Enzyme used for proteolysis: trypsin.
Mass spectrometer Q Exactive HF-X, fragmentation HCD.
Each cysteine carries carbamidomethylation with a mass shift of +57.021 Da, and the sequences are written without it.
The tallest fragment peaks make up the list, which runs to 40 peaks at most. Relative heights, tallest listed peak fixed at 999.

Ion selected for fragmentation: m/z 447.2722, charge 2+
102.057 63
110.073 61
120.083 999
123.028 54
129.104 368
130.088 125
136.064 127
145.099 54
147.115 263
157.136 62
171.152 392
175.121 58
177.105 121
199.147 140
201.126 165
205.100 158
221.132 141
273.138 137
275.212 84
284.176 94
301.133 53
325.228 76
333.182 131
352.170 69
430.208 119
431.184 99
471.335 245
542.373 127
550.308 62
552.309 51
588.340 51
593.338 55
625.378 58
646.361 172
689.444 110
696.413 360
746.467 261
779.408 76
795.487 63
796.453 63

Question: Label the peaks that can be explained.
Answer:
imm(F) 120.083
y1-H2O 129.104
y1-NH3 130.088
y1 147.115
a2 177.105
b2 205.100
y2 275.212
int. PVK 325.228
b3 352.170
y4 471.335
y5 542.373
y6 689.444
y7 746.467

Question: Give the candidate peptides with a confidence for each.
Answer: FGFAPVKK
Assignment confidence: 0.99